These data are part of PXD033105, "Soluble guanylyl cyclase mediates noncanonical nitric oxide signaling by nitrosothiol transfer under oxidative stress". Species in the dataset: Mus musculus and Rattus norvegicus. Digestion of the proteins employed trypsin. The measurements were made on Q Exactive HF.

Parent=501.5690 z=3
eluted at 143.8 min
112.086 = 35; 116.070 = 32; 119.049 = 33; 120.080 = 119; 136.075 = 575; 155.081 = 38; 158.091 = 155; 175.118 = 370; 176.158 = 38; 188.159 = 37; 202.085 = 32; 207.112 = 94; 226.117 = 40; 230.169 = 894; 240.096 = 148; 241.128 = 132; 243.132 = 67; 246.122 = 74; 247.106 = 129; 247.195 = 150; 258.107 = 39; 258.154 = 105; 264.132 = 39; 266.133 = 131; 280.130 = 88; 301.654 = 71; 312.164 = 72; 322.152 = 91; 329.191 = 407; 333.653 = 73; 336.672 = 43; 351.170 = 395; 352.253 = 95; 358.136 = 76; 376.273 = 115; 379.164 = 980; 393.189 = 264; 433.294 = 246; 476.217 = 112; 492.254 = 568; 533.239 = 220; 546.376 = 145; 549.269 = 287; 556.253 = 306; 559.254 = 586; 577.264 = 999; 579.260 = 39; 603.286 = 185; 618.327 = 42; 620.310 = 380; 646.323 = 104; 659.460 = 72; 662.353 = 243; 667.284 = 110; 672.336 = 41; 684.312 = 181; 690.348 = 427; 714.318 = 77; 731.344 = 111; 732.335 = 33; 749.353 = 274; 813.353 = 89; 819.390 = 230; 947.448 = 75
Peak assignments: 175.118 y1 +R | 322.152 y2 +M(+15.99) | 393.189 y3 +A | 556.253 y4 +Y | 684.312 y5 +Q | 813.353 y6 +E | 379.164 b1 +(+229.16)-C(+45.99) | 476.217 b2 +P | 577.264 b3 +T | 690.348 b4 +L | 819.390 b5 +E | 947.448 b6 +Q | 158.091 y1-17 | 258.154 y2-64 | 329.191 y3-64 | 492.254 y4-64 | 620.310 y5-64 | 667.284 y5-17 | 749.353 y6-64 | 559.254 b3-18 | 672.336 b4-18 | 351.170 a1 | 549.269 a3 | 662.353 a4 | 240.096 int. EQ-18 | 243.132 int. LE | 258.107 int. EQ | 112.086 immonium R-17 | 136.075 immonium Y | 230.169 tag ion
Rank 1: (+229.16)-C(+45.99)PTLEQYAM(+15.99)R
ID confidence: 0.99
Molecular formula: C60[13C]4H104N15[15N]O19S3
Calculated mass: 1501.6930 Da
Intensity explained: 76%
Bond coverage: 9 of 9
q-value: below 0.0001